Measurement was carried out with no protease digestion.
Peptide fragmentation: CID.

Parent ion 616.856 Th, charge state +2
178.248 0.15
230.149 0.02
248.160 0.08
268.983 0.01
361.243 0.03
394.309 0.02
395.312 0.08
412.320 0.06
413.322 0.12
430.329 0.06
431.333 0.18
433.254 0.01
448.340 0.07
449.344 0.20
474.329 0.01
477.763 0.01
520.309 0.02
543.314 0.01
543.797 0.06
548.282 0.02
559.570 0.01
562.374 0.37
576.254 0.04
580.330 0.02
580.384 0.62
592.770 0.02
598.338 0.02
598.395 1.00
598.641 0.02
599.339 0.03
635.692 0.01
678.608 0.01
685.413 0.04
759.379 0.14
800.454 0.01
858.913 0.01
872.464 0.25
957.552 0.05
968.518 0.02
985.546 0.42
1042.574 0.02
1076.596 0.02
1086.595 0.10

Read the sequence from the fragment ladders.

Precursor m/z 616.856, charge 2+, neutral mass 1231.697 Da.

y series | from C-terminus | start H2O + H+ (19.018):
y2 248.160: +229.142 = a gap (could be K + T, in either order)
y3 361.243: +113.083 = L/I
y4 474.329: +113.086 = L/I
y6 800.454: +326.125 = a mass that would fit Y + Y
y8 1076.596: +276.142 = a gap (could be L/I + Y, in either order)
From the final y ion to the full peptide (MH+): 156.11 = R

b series read N-terminus first; origin at a proton (1.007):
b 433.254: +432.247 = a gap, not read here
b 759.379: +326.125 = a mass that would fit Y + Y
b 872.464: +113.085 = L/I
b 985.546: +113.082 = L/I
b 1086.595: +101.049 = T
End of the b ladder to MH+ - H2O: 128.10 = K

From these steps alone: R{276.142}{326.125}LLTK. L is written for L/I.

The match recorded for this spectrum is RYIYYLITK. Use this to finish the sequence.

276.142 = YI (calculated 276.147)
326.125 = YY (calculated 326.127)
Whole peptide: calculated 1231.696 Da, measured 1231.697.

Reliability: 99%
What each peak is: y2 (248.160) | y3 (361.243) | y4 (474.329) | y6 (800.454) | y8 (1076.596) | b3 (433.254) | b5 (759.379) | b6 (872.464) | b7 (985.546) | b8 (1086.595) | b8^2 (543.797) | y2-H2O (230.149) | b7-NH3 (968.518) | a7 (957.552)